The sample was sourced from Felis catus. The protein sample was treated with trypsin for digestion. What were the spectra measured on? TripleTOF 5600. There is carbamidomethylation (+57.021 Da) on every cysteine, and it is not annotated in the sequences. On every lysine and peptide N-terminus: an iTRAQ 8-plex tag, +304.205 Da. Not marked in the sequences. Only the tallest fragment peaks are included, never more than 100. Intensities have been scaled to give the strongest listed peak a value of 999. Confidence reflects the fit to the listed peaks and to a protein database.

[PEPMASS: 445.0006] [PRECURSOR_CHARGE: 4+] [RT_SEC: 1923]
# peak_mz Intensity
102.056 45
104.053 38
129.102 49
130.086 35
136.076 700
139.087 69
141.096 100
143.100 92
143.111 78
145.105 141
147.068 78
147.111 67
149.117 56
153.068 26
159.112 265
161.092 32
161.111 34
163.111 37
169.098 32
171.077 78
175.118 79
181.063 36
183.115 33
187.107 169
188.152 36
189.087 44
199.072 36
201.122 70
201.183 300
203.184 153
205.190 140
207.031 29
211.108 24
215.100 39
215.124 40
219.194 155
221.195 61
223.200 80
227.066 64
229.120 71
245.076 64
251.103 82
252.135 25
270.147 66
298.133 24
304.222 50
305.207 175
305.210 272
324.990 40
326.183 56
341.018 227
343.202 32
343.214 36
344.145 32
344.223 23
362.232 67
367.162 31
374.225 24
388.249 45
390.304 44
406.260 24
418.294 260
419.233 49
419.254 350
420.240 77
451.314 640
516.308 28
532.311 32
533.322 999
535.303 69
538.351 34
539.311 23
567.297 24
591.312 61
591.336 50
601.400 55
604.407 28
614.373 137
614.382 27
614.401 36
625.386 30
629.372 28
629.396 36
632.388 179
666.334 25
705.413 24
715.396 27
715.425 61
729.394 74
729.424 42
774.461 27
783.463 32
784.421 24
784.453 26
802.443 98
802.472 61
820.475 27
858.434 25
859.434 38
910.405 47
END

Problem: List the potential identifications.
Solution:
* LDVTSVEDYK - 99%

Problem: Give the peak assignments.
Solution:
immonium E	102.056
immonium Y	136.076
whole tag	305.210
int VED	344.145
a1	390.304
b1	418.294
y1	451.314
b2	533.322
a3	604.407
y2	614.382
b3	632.388
b4-18	715.425
y3	729.394
b5-18	802.472
b5	820.475
y4	858.434

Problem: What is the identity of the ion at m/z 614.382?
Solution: m/z 614.382 is y2: the last 2 residues (YK), charge 1+.

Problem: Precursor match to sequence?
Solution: The deviation from the calculated m/z of 445.0014 is -1.9 ppm.

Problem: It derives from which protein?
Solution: T-complex protein 1 subunit epsilon (CCT5, A0ABI7YZ56), residues 266 to 275; number of other genes with the same peptide: 1.